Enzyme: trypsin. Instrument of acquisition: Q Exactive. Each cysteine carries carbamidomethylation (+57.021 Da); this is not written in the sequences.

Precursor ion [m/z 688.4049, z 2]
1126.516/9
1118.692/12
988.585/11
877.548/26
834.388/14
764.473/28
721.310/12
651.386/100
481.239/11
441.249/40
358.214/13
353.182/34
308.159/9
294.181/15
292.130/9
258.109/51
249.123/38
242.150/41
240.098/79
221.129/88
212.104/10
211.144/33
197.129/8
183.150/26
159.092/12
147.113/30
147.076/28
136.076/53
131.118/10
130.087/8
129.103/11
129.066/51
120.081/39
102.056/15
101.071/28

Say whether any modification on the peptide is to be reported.
No, none to report.

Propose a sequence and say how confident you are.
EQLQLLPLFFK
Certainty: 0.99

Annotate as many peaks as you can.
101.071 is imm. Q | 102.056 is a1 | 120.081 is imm. F | 129.103 is y1-H2O | 130.087 is y1-NH3 | 147.113 is y1 | 183.150 is int. LP-CO | 211.144 is int. LP | 240.098 is b2-H2O | 242.150 is int. QL | 258.109 is b2 | 294.181 is y2 | 353.182 is b3-H2O | 358.214 is int. PLF | 441.249 is y3 | 481.239 is b4-H2O | 651.386 is y5 | 764.473 is y6 | 877.548 is y7 | 988.585 is y8-NH3 | 1118.692 is y9

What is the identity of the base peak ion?
The identity of the m/z 651.386 peak is y5: the last 5 residues (PLFFK), charge 1+.

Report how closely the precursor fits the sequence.
Computed m/z 688.4028, giving +3.0 ppm error.